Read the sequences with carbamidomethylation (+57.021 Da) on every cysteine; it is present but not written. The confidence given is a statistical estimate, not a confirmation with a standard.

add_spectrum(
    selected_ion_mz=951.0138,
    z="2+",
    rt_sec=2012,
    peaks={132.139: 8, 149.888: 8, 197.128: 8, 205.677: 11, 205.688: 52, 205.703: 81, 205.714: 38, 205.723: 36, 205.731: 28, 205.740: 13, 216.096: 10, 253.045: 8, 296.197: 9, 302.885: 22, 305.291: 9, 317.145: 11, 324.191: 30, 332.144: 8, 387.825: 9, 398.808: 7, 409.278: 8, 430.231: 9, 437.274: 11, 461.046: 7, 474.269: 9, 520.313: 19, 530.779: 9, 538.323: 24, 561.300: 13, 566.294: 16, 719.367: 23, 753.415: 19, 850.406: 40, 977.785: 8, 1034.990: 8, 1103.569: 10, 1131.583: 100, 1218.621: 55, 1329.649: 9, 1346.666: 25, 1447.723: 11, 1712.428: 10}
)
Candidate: QIVLTQSPAIMSASLGER, probability 0.90
Modified residues: none; Molecular formula: C81H141N23O27S; Calculated monoisotopic mass: 1900.0088 Da; Precursor error: +2.2 ppm; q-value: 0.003; Measured neutral mass: 1900.013 Da; Specificity: one end was not made by the enzyme
Assigned peaks:
* 1131.583 = y(11)
* 1218.621 = y(12)
* 850.406 = y(8)
* 324.191 = b(3)-17
* 1346.666 = y(13)
* 538.323 = b(5)-17
* 719.367 = y(7)
* 753.415 = b(7)-17
* 566.294 = y(11)^2+
* 561.300 = y(5)
* 437.274 = b(4)-17
* 317.145 = internal TQS
* 1447.723 = y(14)
* 216.096 = internal QS
* 1329.649 = y(13)-17
* 474.269 = y(4)
* 430.231 = internal LTQS

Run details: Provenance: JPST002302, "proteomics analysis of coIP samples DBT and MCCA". The sample comes from Mus musculus. Sample conditions: treatment: IgG control pull-down. Cleavage enzyme: trypsin. Instrument = Q Exactive; fragmentation = HCD.